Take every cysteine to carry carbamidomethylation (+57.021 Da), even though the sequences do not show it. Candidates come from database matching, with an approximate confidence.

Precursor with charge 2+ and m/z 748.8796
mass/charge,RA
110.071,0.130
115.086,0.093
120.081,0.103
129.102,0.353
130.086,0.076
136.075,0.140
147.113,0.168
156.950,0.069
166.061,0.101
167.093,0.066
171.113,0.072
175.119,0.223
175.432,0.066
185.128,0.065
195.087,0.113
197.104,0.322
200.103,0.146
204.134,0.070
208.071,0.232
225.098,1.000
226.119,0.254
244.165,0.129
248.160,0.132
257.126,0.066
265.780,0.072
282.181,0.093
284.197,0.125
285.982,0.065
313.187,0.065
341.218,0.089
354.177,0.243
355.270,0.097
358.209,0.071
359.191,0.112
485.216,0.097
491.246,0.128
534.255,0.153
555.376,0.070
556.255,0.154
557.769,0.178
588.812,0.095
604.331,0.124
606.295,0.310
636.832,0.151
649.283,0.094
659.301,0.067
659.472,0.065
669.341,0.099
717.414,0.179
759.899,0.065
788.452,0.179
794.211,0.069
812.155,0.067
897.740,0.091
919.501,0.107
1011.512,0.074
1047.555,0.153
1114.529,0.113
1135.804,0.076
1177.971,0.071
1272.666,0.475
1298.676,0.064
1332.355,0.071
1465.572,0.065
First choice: SHPQQMALLDQTK
Match confidence: 99%
Other candidates: nothing close
PTMs: none
Formula: C63H105N19O21S
Calculated mass: 1495.7453 Da
Precursor error: -0.4 ppm
Protein match: Talin-1 (TLN1, Q9Y490)
Residues: 1754-1766
Measured neutral mass: 1495.745 Da
Assigned peaks: y1+ = 147.113, y2+ = 248.160, y4+ = 491.246, y5+ = 604.331, y6+ = 717.414, y7+ = 788.452, y9+ = 1047.555, y11+ = 1272.666, y11++ = 636.832, b2+ = 225.098, y1-H2O+ = 129.102, y1-NH3+ = 130.086, y3-H2O+ = 358.209, y3-NH3+ = 359.191, a2+ = 197.104, int. PQQ = 354.177, int. PQQM = 485.216, int. PQQMA = 556.255, int. PQQMAL = 669.341, imm. H = 110.071

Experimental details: The sample under study is from Homo sapiens. The fragmentation method was HCD.